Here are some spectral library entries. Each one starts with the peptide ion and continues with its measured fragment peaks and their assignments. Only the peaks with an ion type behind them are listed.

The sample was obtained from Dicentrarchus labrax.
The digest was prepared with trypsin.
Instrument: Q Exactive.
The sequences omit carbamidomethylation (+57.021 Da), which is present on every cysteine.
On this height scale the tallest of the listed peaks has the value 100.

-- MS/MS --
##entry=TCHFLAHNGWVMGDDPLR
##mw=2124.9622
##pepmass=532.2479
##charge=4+
|| peak_mz || int || annotation ||
|| 159.092 || 18 || immonium W ||
|| 172.072 || 4 || internal NG ||
|| 173.056 || 5 || internal GD ||
|| 175.119 || 25 || y1 ||
|| 183.149 || 5 || internal PL-CO ||
|| 193.132 || 7 || y3 2+ ||
|| 211.144 || 4 || internal PL ||
|| 262.085 || 6 || b2 ||
|| 285.134 || 3 || internal HF ||
|| 288.203 || 8 || y2 ||
|| 322.187 || 5 || internal LAH ||
|| 367.245 || 4 || y3-H2O ||
|| 368.229 || 10 || y3-NH3 ||
|| 385.255 || 100 || y3 ||
|| 399.144 || 10 || b3 ||
|| 491.222 || 3 || b8 2+ ||
|| 500.282 || 21 || y4 ||
|| 519.732 || 20 || b9 2+ ||
|| 546.213 || 5 || b4 ||
|| 612.772 || 12 || b10 2+ ||
|| 615.309 || 8 || y5 ||
|| 654.320 || 3 || y6-H2O ||
|| 659.297 || 4 || b5 ||
|| 662.302 || 4 || b11 2+ ||
|| 672.330 || 52 || y6 ||
|| 730.333 || 7 || b6 ||
|| 803.371 || 15 || y7 ||
|| 867.392 || 4 || b7 ||
|| 1038.456 || 6 || b9 ||
Estimated confidence: near certain, 99%

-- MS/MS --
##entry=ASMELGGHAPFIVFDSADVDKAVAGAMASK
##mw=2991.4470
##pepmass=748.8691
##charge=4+
|| peak_mz || int || annotation ||
|| 234.145 || 60 || y2 ||
|| 245.129 || 22 || y5-H2O 2+ ||
|| 252.108 || 26 || internal GGH ||
|| 260.106 || 100 || internal GAM ||
|| 261.090 || 23 || internal ME ||
|| 272.106 || 27 || b3-H2O ||
|| 305.182 || 43 || y3 ||
|| 323.146 || 27 || internal GGHA ||
|| 358.211 || 23 || internal PFI ||
|| 419.158 || 21 || b4 ||
|| 436.225 || 30 || y4 ||
|| 564.280 || 55 || y6 ||
|| 635.317 || 72 || y7 ||
|| 710.857 || 30 || y15 2+ ||
|| 734.386 || 32 || y8 ||
|| 768.370 || 37 || y16 2+ ||
|| 783.341 || 30 || b8 ||
|| 805.421 || 48 || y9 ||
|| 841.906 || 71 || y17 2+ ||
|| 842.406 || 81 || y17 2+ M+1 ||
|| 854.381 || 61 || b9 ||
|| 891.440 || 44 || y18 2+ ||
|| 933.520 || 29 || y10 ||
|| 1070.038 || 22 || y21 2+ ||
|| 1098.503 || 90 || b11 ||
|| 1211.586 || 56 || b12 ||
|| 1262.641 || 22 || y13 ||
Estimated confidence: near certain, 99%

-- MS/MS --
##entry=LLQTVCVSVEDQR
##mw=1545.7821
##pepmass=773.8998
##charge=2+
|| peak_mz || int || annotation ||
|| 175.119 || 28 || y1 ||
|| 199.181 || 73 || a2 ||
|| 212.104 || 26 || internal QT-H2O ||
|| 227.176 || 45 || b2 ||
|| 230.114 || 11 || internal QT ||
|| 242.150 || 13 || internal LQ ||
|| 244.094 || 11 || internal DQ ||
|| 303.178 || 100 || y2 ||
|| 327.240 || 12 || a3 ||
|| 355.234 || 21 || b3 ||
|| 438.272 || 20 || b4-H2O ||
|| 547.249 || 12 || y4 ||
|| 646.318 || 13 || y5 ||
|| 651.811 || 18 || y11-H2O 2+ ||
|| 733.349 || 82 || y6 ||
|| 832.420 || 31 || y7 ||
|| 992.448 || 83 || y8 ||
|| 1091.515 || 33 || y9 ||
|| 1192.569 || 46 || y10 ||
Estimated confidence: near certain, 99%

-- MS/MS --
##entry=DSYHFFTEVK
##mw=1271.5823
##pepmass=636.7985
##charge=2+
|| peak_mz || int || annotation ||
|| 102.055 || 11 || immonium E ||
|| 110.072 || 100 || immonium H ||
|| 120.081 || 9 || immonium F ||
|| 129.102 || 57 || y1-H2O ||
|| 130.086 || 54 || y1-NH3 ||
|| 136.076 || 73 || immonium Y ||
|| 147.113 || 67 || y1 ||
|| 175.071 || 10 || a2 ||
|| 231.098 || 7 || internal TE ||
|| 246.181 || 55 || y2 ||
|| 285.134 || 15 || internal HF ||
|| 301.129 || 10 || internal YH ||
|| 357.213 || 10 || y3-H2O ||
|| 454.237 || 23 || y7 2+ ||
|| 475.193 || 22 || a4 ||
|| 476.271 || 14 || y4 ||
|| 503.188 || 39 || b4 ||
|| 622.261 || 11 || a5 ||
|| 623.340 || 24 || y5 ||
|| 650.256 || 25 || b5 ||
|| 770.407 || 38 || y6 ||
|| 797.322 || 13 || b6 ||
|| 880.361 || 12 || b7-H2O ||
|| 898.371 || 7 || b7 ||
|| 907.467 || 17 || y7 ||
|| 1009.404 || 11 || b8-H2O ||
|| 1027.415 || 12 || b8 ||
Estimated confidence: near certain, 99%